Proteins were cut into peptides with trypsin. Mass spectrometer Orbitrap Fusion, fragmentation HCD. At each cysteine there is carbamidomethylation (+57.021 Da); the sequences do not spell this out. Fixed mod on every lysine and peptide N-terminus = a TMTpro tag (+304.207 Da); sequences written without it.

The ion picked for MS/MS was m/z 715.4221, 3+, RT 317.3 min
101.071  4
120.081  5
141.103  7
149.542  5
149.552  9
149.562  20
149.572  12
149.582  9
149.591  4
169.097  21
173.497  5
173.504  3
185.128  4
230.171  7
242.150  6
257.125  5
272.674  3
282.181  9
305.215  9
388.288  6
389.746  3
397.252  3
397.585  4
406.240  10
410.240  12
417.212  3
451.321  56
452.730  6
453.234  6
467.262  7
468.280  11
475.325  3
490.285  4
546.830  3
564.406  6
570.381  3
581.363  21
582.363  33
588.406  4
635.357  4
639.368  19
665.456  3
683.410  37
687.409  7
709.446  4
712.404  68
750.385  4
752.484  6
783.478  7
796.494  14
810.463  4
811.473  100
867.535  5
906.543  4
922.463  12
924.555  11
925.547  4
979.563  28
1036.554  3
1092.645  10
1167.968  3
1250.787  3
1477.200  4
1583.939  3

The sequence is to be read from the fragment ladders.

Neutral precursor mass: 2143.244 Da, from m/z 715.4221 at charge 3+.

Reading the y ions from the C-terminus, with water plus a proton (19.018) as the start:
y1 451.321: +432.303 = K(+304.21)
y2 582.363: +131.042 = M
y3 683.410: +101.047 = T
y4 796.494: +113.084 = L/I
y5 867.535: +71.041 = A
y6 924.555: +57.020 = G
From the final y ion to the full peptide (MH+): 1219.70 = a gap of unknown composition

b series, N-terminal end first, starting from the mass of a proton (1.007):
b1 468.280: +467.273 = Y with the terminal +304.21
b2 581.363: +113.083 = L/I
b3 712.404: +131.041 = M
b4 811.473: +99.069 = V
b6 979.563: +168.090 = a gap that fits A + P (order open)
b7 1092.645: +113.082 = L/I

Across the two ladders, b 1092.645 to the complement of y 924.555: 128.06 = Q

Together the steps give YLMV[168.090]LQGALTMK, with each open stretch written as its mass. Leu and Ile weigh the same, so both are written L.

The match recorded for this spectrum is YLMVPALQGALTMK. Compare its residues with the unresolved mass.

168.090: PA, 168.090 by calculation
Its calculated mass is 2143.239 Da, and the precursor gives 2143.244.

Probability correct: 0.99
Identified fragments: 101.071 imm. Q | 141.103 internal PA-CO | 169.097 internal PA | 185.128 internal AL | 242.150 internal LQ | 257.125 internal QGA | 282.181 internal PAL | 305.215 tag ion | 389.746 y4-H2O^2 | 410.240 internal PALQ | 451.321 y1 | 467.262 internal PALQG | 468.280 b1 | 581.363 b2 | 582.363 y2 | 683.410 y3 | 712.404 b3 | 783.478 a4 | 796.494 y4 | 811.473 b4 | 867.535 y5 | 906.543 y6-H2O | 924.555 y6 | 979.563 b6 | 1092.645 b7